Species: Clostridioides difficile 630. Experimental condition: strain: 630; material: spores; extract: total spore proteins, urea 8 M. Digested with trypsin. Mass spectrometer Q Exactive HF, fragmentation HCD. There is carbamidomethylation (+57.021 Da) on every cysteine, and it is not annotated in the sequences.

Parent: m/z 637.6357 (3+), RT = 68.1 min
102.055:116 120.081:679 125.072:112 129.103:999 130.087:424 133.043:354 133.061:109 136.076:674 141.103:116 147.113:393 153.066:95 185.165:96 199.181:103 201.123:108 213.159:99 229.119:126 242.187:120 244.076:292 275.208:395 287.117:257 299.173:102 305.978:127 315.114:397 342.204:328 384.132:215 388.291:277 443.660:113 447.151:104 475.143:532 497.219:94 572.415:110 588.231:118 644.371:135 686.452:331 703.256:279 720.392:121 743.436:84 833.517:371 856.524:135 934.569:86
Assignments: 120.081: immonium F, 129.103: y1-H2O+, 130.087: y1-NH3+, 133.043: immonium C(cam), 147.113: y1+, 201.123: int(ID-CO), 229.119: int(ID), 242.187: int(IK), 244.076: b2+, 275.208: y2+, 287.117: a3+, 299.173: int(NAI), 315.114: b3+, 388.291: y3+, 447.151: a4+, 475.143: b4+, 572.415: y5+, 588.231: b5+, 686.452: y6+, 703.256: b6+, 833.517: y7+, 934.569: y8+
First choice: [Delta:H(2)C(2)]-CGACIDNCTFNAIIKK
Probability correct: 90%
Other contenders: n/a
Modifications: an acetaldehyde adduct on the N-terminus; Calculated mass: 1909.8849 Da; Mass error: +0.2 ppm; Share of listed intensity explained: 70%; Bonds covered: 12 of 15; Protein: Iron-only hydrogenase,electron-transferring subunit HymB-like (CD630_34060, Q180Q4); Position in protein: 613-628; Observed mass: 1909.885 Da; Residues the ladder does not order: C1-G2, N7-C8, A12-I13